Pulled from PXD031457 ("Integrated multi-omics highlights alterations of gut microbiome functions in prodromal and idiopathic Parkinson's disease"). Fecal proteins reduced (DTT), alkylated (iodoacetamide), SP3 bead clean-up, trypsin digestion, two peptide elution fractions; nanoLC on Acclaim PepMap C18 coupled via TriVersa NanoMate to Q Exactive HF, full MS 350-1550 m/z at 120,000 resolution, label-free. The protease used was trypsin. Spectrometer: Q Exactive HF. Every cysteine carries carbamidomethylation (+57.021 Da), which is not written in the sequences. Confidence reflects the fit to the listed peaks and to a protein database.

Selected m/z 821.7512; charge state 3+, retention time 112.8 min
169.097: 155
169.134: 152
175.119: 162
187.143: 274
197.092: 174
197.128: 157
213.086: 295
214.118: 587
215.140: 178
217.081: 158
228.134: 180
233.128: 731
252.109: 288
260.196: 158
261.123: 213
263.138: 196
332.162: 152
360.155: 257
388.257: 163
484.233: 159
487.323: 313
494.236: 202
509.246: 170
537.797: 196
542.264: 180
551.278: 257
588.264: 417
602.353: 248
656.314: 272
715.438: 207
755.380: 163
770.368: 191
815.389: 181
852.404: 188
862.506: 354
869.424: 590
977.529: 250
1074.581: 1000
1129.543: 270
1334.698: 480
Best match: VNFASVHNPYPYPDFLDVQLK (confident, 98%)
Elemental formula: C117H167N27O32
Theoretical neutral mass: 2462.2270 Da
Mass error: +1.9 ppm
Share of listed intensity explained: 71%
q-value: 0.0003
Observed mass: 2462.232 Da
Identified fragments:
169.097: 155 "?"
169.134: 152 "?"
175.119: 162 "?"
187.143: 274 "?"
197.092: 174 "b2-NH3"
197.128: 157 "?"
213.086: 295 "int PD"
214.118: 587 "b2"
215.140: 178 "?"
217.081: 158 "?"
228.134: 180 "int VQ"
233.128: 731 "int PY-CO"
252.109: 288 "int HN"
260.196: 158 "y2"
261.123: 213 "int PY"
263.138: 196 "?"
332.162: 152 "?"
360.155: 257 "int PDF"
388.257: 163 "y3"
484.233: 159 "?"
487.323: 313 "y4"
494.236: 202 "?"
509.246: 170 "?"
537.797: 196 "y9(2+)"
542.264: 180 "?"
551.278: 257 "?"
588.264: 417 "int PDFLD"
602.353: 248 "y5"
656.314: 272 "?"
715.438: 207 "y6"
755.380: 163 "b7"
770.368: 191 "?"
815.389: 181 "?"
852.404: 188 "b8-NH3"
862.506: 354 "y7"
869.424: 590 "b8"
977.529: 250 "y8"
1074.581: 1000 "y9"
1129.543: 270 "b10"
1334.698: 480 "y11"